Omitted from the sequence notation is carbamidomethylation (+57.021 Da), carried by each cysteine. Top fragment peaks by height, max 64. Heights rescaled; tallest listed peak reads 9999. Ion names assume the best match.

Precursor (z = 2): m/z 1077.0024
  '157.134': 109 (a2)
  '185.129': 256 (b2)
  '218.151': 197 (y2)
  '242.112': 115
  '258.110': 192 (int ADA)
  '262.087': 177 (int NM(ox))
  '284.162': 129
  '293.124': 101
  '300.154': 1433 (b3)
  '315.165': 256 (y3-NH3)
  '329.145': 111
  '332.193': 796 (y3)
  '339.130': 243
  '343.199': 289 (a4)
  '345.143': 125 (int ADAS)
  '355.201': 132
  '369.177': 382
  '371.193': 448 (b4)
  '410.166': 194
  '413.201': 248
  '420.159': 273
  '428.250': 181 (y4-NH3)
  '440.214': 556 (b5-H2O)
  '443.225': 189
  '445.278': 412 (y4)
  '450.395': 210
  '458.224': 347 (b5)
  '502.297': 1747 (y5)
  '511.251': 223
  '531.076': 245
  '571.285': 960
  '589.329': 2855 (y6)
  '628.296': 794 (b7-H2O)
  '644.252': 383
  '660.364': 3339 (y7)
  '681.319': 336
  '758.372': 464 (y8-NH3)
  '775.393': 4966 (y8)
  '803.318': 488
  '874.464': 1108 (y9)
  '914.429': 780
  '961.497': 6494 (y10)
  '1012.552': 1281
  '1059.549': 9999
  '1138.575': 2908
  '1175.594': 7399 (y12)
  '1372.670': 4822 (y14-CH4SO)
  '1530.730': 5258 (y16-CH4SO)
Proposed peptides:
1. LADASTSANM(ox)VDSVDASGLNAK | high
Chemical formula: C86H145N25O37S; Explained intensity: 69%; Bond coverage: 14 of 21; Neutral mass: 2151.990 Da

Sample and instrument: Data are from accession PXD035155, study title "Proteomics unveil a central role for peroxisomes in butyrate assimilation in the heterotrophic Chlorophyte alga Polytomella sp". Organism: Polytomella sp. SAG 198.80. The sample: strain: SAG 198.80; material: cells; medium: HAP medium with acetate (1 gC/L); time: exponential growth phase. The digesting enzyme was trypsin. Source instrument: Q Exactive HF.